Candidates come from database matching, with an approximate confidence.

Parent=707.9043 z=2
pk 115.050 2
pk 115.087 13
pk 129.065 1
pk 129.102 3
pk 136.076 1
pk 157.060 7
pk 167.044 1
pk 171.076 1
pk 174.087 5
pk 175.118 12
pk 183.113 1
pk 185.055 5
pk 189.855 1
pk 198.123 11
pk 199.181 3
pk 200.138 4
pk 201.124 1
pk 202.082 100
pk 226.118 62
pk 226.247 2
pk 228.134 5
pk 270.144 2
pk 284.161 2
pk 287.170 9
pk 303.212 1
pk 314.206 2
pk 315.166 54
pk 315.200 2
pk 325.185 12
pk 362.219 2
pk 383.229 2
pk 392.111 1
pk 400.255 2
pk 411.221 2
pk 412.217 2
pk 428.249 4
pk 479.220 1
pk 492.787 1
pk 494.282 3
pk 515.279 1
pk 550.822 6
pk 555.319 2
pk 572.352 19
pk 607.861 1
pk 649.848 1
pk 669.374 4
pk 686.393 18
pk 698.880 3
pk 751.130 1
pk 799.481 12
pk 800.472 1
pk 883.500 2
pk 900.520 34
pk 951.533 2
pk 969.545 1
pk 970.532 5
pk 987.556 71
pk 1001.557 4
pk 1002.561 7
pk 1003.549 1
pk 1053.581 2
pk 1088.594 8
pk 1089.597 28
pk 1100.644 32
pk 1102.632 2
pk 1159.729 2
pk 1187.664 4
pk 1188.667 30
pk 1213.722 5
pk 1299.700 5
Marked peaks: 175.12 (y1); 303.21 (y2); 572.35 (y5); 686.39 (y6); 799.48 (y7); 900.52 (y8); 987.56 (y9); 494.28 (y9^2); 1100.64 (y10); 550.82 (y10^2); 1213.72 (y11); 202.08 (b2); 315.17 (b3); 428.25 (b4); 515.28 (b5); 555.32 (y5-NH3); 669.37 (y6-NH3); 883.50 (y8-NH3); 969.55 (y9-H2O); 970.53 (y9-NH3); 185.06 (b2-NH3); 411.22 (b4-NH3); 174.09 (a2); 287.17 (a3); 400.26 (a4); 183.11 (IS-H2O internal); 200.14 (AK internal); 201.12 (IS internal); 228.13 (NI internal); 270.14 (PTA internal); 314.21 (IIS internal); 325.19 (LNP internal)
Best match: SNIISTLNPTAKR - firm, 99%
PTMs: none | Theoretical neutral mass: 1413.7940 Da | Mass error: +0.0 ppm | Intensity explained: 66% | Protein's organism: Homo sapiens | Precursor neutral mass: 1413.794 Da | Order not shown by the fragments: S1-N2, P9-A11

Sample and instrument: The material is from Homo sapiens. Sample conditions: material: urine; clinical group: healthy; extract: protein fraction (ultrafiltration retentate, digested); fraction: fraction 6; method: LC-MS/MS, Q Exactive. Fragmentation technique: HCD.